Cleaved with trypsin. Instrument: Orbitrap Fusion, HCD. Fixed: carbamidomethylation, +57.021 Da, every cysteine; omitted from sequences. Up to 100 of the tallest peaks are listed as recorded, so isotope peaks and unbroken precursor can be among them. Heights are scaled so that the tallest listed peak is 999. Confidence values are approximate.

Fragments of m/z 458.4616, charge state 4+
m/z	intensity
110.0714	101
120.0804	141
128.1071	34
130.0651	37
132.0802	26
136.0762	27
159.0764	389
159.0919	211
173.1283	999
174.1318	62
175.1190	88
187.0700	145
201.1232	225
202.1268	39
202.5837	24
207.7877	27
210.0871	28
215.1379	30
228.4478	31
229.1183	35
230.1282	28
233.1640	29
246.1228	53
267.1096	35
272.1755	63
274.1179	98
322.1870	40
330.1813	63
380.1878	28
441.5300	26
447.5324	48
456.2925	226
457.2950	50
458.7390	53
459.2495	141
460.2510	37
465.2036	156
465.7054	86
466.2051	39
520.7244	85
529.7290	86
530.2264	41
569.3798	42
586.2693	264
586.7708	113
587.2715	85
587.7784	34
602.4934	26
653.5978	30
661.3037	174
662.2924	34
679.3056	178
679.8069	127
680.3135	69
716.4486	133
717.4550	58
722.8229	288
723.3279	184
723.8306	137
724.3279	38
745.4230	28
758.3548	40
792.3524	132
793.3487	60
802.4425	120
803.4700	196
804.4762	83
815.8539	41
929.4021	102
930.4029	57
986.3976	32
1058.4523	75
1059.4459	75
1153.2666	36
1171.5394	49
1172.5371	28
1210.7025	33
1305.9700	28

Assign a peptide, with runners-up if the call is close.
#1 SLDASWLEHMSDHFR: 99%

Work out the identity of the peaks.
173.1283 -> a2+, 159.0764 -> int AS, 722.8229 -> y11++, 586.2693 -> y9++, 201.1232 -> b2+, 159.0919 -> imm. W, 723.3279 -> y11++ isotope, 679.3056 -> y10++, 661.3037 -> y5+, 465.2036 -> y7++, 187.0700 -> int DA, 120.0804 -> imm. F, 723.8306 -> y11++ 2nd isotope, 792.3524 -> y6+, 679.8069 -> y10++ isotope, 586.7708 -> y9++ isotope, 929.4021 -> y7+, 110.0714 -> imm. H, 274.1179 -> int SW, 175.1190 -> y1+, 529.7290 -> y8++, 465.7054 -> y7++ isotope, 520.7244 -> y8-H2O++, 587.2715 -> y9++ 2nd isotope, 1058.4523 -> y8+, 680.3135 -> y10++ 2nd isotope, 174.1318 -> a2+ isotope, 793.3487 -> y6+ isotope, 930.4029 -> y7+ isotope, 246.1228 -> int SW-CO, 1171.5394 -> y9+, 815.8539 -> y13++, 530.2264 -> y8++ isotope, 758.3548 -> y12++, 322.1870 -> y2+, 466.2051 -> y7++ 2nd isotope, 202.1268 -> b2+ isotope, 724.3279 -> y11++ 3rd isotope, 267.1096 -> int EH, 229.1183 -> int LD, 587.7784 -> y9++ 3rd isotope, 230.1282 -> y3++, 1172.5371 -> y9+ isotope